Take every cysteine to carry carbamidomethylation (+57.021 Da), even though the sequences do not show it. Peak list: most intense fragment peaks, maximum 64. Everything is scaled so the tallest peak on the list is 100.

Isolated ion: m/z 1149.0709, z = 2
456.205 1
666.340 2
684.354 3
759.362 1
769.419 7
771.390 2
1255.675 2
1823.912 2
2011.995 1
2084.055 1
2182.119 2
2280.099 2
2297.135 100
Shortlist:
- DVATSPISPTENNTTPPDALTR	0.90
PTMs: none; Formula: C96H157N27O38; Precursor mass error: +3.9 ppm; Share of listed intensity explained: 95%; Backbone bonds with an ion: 6 of 21; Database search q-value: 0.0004; Protein's organism: Homo sapiens; Measured neutral mass: 2296.127 Da
Annotation:
456.205 1 b5-H2O
666.340 2 b7-H2O
684.354 3 b7
759.362 1 none
769.419 7 y7
771.390 2 b8
1255.675 2 none
1823.912 2 y17
2011.995 1 y19
2084.055 1 none
2182.119 2 y21
2280.099 2 none
2297.135 100 prec

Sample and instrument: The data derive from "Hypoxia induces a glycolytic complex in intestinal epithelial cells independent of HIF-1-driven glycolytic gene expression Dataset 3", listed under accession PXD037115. The sample originates from Homo sapiens. The sample: strain: Caco-2; material: cells. Digestion was done with trypsin. The peptides were measured on Q Exactive. The peak lists were processed by MaxQuant, which moves fragments of known charge to their 1+ m/z.